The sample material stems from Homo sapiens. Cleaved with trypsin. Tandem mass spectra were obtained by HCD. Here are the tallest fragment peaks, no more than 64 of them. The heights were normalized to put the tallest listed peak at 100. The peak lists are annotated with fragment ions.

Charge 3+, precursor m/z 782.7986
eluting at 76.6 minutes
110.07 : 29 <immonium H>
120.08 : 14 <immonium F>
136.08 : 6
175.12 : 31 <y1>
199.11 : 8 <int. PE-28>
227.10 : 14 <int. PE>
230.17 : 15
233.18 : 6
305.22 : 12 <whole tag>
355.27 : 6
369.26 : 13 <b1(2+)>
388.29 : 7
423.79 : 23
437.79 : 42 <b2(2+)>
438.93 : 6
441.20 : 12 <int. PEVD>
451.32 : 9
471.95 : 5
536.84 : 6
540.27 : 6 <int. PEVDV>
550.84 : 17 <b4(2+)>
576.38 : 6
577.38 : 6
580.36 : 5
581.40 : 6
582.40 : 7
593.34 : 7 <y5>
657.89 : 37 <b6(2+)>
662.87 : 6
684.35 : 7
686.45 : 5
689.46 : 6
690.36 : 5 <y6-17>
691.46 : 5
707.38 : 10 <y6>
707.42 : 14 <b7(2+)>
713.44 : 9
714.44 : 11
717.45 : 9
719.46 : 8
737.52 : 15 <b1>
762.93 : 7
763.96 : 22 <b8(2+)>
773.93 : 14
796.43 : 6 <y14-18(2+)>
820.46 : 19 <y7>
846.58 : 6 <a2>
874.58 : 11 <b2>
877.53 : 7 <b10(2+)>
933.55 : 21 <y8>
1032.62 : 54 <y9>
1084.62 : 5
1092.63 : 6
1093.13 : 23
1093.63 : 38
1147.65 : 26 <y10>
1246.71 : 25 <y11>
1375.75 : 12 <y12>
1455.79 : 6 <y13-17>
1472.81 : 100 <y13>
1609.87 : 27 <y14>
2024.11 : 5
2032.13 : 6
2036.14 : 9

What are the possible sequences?
- [+304.2071]-K[+304.2071]HPEVDVLINFASLR (0.99)